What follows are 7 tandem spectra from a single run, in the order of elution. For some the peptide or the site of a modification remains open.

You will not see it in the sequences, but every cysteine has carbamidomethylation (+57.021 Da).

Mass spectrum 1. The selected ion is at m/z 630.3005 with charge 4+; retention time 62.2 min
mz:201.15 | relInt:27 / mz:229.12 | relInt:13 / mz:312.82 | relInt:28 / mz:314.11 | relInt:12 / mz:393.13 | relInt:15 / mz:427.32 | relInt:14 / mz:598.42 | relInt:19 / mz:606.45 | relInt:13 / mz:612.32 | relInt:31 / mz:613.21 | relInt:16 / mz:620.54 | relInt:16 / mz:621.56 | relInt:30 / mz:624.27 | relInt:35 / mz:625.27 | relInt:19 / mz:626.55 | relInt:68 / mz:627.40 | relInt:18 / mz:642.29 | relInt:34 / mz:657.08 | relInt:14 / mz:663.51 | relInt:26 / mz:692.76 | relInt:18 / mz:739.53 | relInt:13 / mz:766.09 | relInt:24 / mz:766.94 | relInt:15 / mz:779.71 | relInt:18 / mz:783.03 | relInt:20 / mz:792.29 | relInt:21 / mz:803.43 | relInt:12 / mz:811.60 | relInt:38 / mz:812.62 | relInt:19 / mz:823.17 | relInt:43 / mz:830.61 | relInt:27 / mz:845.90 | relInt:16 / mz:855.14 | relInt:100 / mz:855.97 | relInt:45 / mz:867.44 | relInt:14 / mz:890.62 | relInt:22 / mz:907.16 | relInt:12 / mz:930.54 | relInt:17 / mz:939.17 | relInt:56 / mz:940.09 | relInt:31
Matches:
1. QNAISQPASGSTFSHHSM(+15.99)VSMLGK, probability 0.55
2. QNAISQPASGSTFSHHSMVSM(+15.99)LGK, probability 0.35
Measured neutral mass: 2517.173 Da
Fragment matches for the leading candidate: y14++ = 783.03, y15++ = 811.60, y16++ = 855.14, y17++ = 890.62, y18++ = 939.17, y18+++ = 626.55, b3 = 314.11, b4 = 427.32, b6 = 642.29, y16-H2O++ = 845.90, b6-H2O = 624.27, y13++ or b7 = 739.53, b6-H2O M+1 = 625.27

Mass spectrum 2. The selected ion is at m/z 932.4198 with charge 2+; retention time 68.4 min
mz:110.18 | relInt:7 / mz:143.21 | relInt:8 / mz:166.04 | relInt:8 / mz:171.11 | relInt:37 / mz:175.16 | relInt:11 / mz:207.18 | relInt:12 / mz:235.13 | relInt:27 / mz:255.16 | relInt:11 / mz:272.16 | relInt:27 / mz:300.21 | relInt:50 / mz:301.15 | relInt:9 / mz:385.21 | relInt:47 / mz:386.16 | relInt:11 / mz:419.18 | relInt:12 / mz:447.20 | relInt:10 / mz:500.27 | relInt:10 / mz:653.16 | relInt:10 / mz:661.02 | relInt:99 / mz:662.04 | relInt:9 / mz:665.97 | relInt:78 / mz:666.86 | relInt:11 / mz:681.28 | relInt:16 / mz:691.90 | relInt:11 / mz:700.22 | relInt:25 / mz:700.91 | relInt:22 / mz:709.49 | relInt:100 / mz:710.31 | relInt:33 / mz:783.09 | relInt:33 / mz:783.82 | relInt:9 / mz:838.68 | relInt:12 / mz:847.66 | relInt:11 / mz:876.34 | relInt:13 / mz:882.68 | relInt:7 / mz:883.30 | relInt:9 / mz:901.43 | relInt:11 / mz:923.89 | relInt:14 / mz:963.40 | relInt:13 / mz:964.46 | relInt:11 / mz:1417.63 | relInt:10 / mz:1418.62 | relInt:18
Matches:
1. VAEFPHGYSSCEDIPR, probability 0.99
Formula: C81H118N22O27S
Precursor error: -0.4 ppm
Matched intensity: 63%
Cleavages seen: 11 of 15
Source protein: Peroxidasin homolog (Pxdn, Q3UQ28)
Taxon: Mus musculus
Measured neutral mass: 1862.825 Da
Fragment matches: y1 = 175.16, y3 = 385.21, y4 = 500.27, y7 = 876.34, y8 = 963.40, y11++ = 661.02, y12 = 1417.63, y12++ = 709.49, y13++ = 783.09, y14++ = 847.66, y15++ = 882.68, b2 = 171.11, b3 = 300.21, b4 = 447.20, b6 = 681.28, b8 = 901.43, y2-NH3 = 255.16, a2 = 143.21, a4 = 419.18, y2 or a3 = 272.16, H immonium = 110.18, y3 M+1 = 386.16

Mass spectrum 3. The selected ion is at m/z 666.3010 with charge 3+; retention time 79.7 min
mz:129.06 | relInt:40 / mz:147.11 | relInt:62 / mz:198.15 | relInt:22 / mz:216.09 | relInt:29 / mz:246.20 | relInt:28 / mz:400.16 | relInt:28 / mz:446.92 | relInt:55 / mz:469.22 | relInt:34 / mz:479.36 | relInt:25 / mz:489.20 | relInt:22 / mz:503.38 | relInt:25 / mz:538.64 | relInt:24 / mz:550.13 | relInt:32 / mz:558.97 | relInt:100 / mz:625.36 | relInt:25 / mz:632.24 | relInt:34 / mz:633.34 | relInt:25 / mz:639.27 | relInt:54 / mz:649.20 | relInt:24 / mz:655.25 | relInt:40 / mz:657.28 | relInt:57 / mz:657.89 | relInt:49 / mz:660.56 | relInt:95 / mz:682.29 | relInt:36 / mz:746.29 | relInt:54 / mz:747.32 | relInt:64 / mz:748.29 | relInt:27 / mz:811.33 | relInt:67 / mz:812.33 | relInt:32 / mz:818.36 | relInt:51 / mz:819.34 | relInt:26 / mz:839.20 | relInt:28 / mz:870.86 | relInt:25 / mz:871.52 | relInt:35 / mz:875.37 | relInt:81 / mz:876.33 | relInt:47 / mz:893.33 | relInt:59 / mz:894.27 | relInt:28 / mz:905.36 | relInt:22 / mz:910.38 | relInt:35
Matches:
1. QQCYSKDIVENYFM(+15.99)R, probability 0.90
Formula: C86H129N23O28S2
Precursor error: -0.4 ppm
Matched intensity: 29%
Cleavages seen: 6 of 14
Source protein: Transcription intermediary factor 1-beta (Trim28, Q62318)
Taxon: Mus musculus
Measured neutral mass: 1995.881 Da
Fragment matches: y3 = 469.22, y4 = 632.24, y5 = 746.29, y6 = 875.37, y13++ = 870.86, b7 = 910.38, b3-NH3 = 400.16, b5-H2O = 649.20, b8-H2O++ = 503.38, prec-H2O+++ = 660.56, y6 M+1 = 876.33

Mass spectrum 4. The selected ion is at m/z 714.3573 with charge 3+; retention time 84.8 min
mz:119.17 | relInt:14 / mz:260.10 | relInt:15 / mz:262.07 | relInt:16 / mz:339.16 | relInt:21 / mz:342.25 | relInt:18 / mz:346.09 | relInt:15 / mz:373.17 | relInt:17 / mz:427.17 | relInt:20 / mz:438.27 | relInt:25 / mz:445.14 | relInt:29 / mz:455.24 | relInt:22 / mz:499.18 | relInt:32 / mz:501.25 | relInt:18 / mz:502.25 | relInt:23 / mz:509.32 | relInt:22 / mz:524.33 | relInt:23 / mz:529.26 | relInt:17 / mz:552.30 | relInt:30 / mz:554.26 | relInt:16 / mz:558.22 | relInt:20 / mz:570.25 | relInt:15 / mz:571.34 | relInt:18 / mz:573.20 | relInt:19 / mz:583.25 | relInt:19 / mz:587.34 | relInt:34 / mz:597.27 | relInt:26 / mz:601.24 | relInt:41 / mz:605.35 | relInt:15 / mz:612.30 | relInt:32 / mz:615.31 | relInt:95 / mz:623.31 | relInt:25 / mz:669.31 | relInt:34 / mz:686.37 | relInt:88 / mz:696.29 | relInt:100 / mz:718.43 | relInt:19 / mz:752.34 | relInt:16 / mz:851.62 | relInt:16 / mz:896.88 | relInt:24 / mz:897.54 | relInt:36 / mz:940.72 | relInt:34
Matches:
1. TCSPTTLSQASADLEYKLR, probability 0.45
Measured neutral mass: 2140.050 Da
Fragment matches: y10++ = 583.25, y16++ = 896.88, y17++ = 940.72, b2 = 262.07, b10++ = 524.33, b5-H2O = 529.26

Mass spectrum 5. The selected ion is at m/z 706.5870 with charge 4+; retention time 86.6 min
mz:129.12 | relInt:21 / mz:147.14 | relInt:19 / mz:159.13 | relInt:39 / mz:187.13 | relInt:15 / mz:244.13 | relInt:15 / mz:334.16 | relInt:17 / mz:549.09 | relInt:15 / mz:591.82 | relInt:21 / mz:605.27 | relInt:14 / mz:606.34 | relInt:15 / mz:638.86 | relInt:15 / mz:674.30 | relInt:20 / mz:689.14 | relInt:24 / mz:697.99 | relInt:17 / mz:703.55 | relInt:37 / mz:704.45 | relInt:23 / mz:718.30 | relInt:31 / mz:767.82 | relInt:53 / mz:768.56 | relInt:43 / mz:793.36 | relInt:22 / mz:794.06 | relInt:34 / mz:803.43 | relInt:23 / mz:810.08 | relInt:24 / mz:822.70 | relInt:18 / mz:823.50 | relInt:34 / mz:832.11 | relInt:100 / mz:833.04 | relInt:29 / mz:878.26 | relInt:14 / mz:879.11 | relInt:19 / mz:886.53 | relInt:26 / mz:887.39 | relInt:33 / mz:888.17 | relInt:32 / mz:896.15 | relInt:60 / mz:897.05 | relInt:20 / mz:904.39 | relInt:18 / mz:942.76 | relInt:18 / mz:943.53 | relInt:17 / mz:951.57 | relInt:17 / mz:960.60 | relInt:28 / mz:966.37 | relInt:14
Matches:
1. VKDM(+15.99)DLWEQQEEERITTMQLER, probability 0.90
Formula: C118H191N33O43S2
Precursor error: -0.9 ppm
Matched intensity: 43%
Cleavages seen: 10 of 21
Source protein: Eukaryotic translation initiation factor 3 subunit A (Eif3a, P23116)
Taxon: Mus musculus
Measured neutral mass: 2822.319 Da
Fragment matches: y7 = 878.26, y10++ = 638.86, y11++ = 703.55, y12++ = 767.82, y13++ = 832.11, y14++ = 896.15, y15++ = 960.60, b5 = 605.27, b6 = 718.30, b7 = 904.39, b19+++ = 803.43, y15-H2O++ = 951.57, W immonium = 159.13

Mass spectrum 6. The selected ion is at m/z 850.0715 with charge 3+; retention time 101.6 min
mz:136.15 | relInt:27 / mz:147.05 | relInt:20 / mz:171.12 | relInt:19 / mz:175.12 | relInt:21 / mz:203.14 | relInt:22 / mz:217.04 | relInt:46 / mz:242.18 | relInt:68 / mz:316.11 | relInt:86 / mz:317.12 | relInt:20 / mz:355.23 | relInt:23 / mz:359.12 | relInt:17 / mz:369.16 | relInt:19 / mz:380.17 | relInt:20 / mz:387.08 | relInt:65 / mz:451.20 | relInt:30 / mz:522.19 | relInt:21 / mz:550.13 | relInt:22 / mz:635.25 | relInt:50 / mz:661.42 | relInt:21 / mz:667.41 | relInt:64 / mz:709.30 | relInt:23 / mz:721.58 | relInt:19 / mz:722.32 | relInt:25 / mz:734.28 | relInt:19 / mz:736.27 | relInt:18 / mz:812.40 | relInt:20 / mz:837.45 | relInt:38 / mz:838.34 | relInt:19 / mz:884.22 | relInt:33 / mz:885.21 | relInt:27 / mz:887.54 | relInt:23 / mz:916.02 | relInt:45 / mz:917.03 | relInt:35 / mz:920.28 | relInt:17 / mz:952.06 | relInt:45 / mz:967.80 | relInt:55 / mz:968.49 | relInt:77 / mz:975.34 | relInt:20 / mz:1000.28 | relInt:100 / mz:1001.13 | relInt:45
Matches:
1. TDVAYPAGFM(+15.99)DVISIDKSGENFR, probability 0.90
Formula: C112H170N28O38S
Precursor error: -1.0 ppm
Matched intensity: 46%
Cleavages seen: 9 of 22
Source protein: 40S ribosomal protein S4 (Rps4l, Q3V1Z5)
Taxon: Mus musculus
Measured neutral mass: 2547.193 Da
Fragment matches: y1 = 175.12, y6 = 709.30, y6++ = 355.23, y7 = 837.45, y15++ = 887.54, y16++ = 916.02, y18++ = 1000.28, y19+++ = 721.58, b2 = 217.04, b3 = 316.11, b4 = 387.08, b5 = 550.13, b17++ = 920.28, b4-H2O = 369.16, a4 = 359.12, a5 = 522.19, Y immonium = 136.15, y7 M+1 = 838.34

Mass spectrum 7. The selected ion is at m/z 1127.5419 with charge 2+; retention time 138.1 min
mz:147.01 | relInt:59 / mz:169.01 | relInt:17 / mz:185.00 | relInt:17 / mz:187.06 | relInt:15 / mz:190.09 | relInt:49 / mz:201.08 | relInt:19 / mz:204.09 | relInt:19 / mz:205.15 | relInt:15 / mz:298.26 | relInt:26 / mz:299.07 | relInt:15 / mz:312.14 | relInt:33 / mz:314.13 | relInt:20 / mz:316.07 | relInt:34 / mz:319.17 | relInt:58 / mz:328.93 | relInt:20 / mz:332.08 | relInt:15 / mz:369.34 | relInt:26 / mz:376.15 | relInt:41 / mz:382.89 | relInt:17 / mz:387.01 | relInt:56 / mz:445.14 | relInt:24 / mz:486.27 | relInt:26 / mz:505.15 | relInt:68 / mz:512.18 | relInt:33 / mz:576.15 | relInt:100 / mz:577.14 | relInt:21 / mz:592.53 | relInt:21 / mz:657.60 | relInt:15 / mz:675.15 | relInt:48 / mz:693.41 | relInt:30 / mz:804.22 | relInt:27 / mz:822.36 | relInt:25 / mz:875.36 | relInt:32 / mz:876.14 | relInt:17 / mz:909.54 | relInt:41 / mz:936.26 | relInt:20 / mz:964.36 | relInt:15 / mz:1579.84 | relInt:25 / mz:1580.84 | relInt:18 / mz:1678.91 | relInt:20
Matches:
1. (+42.01)-M(+15.99)EGEAVEAIVEESETFIKGK, probability 0.99
Formula: C97H156N22O37S
Precursor error: -1.3 ppm
Matched intensity: 65%
Cleavages seen: 16 of 19
Source protein: Transcriptional repressor CTCF (Ctcf, Q61164)
Taxon: Mus musculus
Measured neutral mass: 2253.069 Da
Fragment matches: y1 = 147.01, y2 = 204.09, y3 = 332.08, y4 = 445.14, y5 = 592.53, y6 = 693.41, y7 = 822.36, y8 = 909.54, y14 = 1579.84, y15 = 1678.91, b1 = 190.09, b2 = 319.17, b3 = 376.15, b4 = 505.15, b5 = 576.15, b6 = 675.15, b7 = 804.22, b8 = 875.36, y2-NH3 = 187.06, y3-H2O = 314.13, b5 M+1 = 577.14, y14 M+1 = 1580.84

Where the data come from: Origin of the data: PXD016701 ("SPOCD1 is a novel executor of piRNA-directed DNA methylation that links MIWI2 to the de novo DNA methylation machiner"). Species: Mus musculus. The study asks how the piRNA-guided protein MIWI2 directs de novo DNA methylation of young transposable elements in male foetal germ cells. Anti-HA affinity purifications from foetal testes of mice carrying HA-tagged SPOCD1 were compared with the same purification from wild-type testes to find SPOCD1-associated proteins, with lysates treated with benzonase. Experimental condition: material: foetal testis; time: embryonic day 16.5; genotype: wild type; treatment: benzonase; extract: anti-HA immunoprecipitation. Protein cleavage by trypsin. Instrument used: Orbitrap Fusion Lumos. Fragmentation used: HCD. Expect fragment mass errors of up to 0.5 m/z.